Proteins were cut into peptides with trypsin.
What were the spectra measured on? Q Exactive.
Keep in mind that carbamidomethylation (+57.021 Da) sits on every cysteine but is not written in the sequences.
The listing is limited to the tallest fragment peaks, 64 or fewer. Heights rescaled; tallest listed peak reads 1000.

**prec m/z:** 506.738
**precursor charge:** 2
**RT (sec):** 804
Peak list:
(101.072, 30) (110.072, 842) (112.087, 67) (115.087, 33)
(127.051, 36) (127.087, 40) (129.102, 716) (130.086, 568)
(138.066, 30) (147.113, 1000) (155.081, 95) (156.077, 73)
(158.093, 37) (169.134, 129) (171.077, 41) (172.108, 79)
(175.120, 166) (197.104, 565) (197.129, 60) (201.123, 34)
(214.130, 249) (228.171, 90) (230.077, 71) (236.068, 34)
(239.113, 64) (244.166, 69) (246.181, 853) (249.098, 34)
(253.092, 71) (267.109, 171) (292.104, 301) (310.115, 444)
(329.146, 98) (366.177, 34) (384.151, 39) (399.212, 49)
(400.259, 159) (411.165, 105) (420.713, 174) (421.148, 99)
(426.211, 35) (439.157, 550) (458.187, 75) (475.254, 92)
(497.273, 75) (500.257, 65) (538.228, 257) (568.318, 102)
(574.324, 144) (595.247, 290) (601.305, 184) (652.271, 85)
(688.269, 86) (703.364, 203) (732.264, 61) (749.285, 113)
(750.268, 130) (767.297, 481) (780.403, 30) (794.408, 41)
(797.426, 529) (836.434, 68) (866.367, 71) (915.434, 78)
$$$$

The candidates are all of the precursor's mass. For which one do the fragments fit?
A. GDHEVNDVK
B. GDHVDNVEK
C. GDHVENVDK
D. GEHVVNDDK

The peptide is GDHEVNDVK (A). Compare the matched b and y ions: 13 for A, 5 for B, 8 for C and 2 for D.

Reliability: firm
Peak annotations: 110.07 imm(H) | 129.10 y1-H2O | 130.09 y1-NH3 | 147.11 y1 | 228.17 y2-H2O | 230.08 ND internal | 239.11 HE-CO internal | 246.18 y2 | 249.10 HE-H2O internal | 253.09 DH internal | 267.11 HE internal | 292.10 b3-H2O | 310.12 b3 | 329.15 VND internal | 366.18 HEV internal | 384.15 b7++ | 411.17 a4 | 420.71 y7++ | 421.15 b4-H2O | 439.16 b4 | 458.19 EVND internal | 475.25 y4 | 538.23 b5 | 574.32 y5 | 652.27 b6 | 703.36 y6 | 749.29 b7-H2O | 750.27 b7-NH3 | 767.30 b7 | 866.37 b8